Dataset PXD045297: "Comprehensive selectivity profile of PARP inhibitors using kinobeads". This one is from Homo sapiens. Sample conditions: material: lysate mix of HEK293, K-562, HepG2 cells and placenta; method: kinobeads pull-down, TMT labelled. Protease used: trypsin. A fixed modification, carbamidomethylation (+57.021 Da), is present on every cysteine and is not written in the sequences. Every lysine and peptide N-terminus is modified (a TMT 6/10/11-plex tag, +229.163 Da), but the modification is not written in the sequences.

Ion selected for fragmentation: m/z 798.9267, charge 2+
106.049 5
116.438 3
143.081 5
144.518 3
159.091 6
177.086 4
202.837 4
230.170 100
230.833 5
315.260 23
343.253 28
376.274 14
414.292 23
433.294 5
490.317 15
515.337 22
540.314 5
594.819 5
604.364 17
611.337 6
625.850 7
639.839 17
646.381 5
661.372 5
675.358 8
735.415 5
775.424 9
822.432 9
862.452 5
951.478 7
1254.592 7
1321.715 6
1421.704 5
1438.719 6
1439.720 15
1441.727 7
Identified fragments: y1 = 376.27, y2 = 433.29, y3 = 490.32, y4 = 604.36, y5 = 735.42, y6 = 822.43, y7 = 951.48, y10 = 1254.59, b1 = 343.25, b2 = 414.29, b3 = 515.34, b4 = 646.38, b5 = 775.42, b6 = 862.45, a1 = 315.26, intact tag = 230.17
Ranked matches:
1. LATMESMNGGK 99%
Mods: only the fixed ones
Elemental formula: C61[13C]8H119N15[15N]2O21S2
Calculated mass: 1595.8417 Da
Precursor error: -1.8 ppm
Intensity explained: 70%
Source protein: Aldehyde dehydrogenase 1A1 (ALDH1A1, P00352)
Protein positions: 103-113
Protein's organism: Homo sapiens
Termini: one end was not made by the enzyme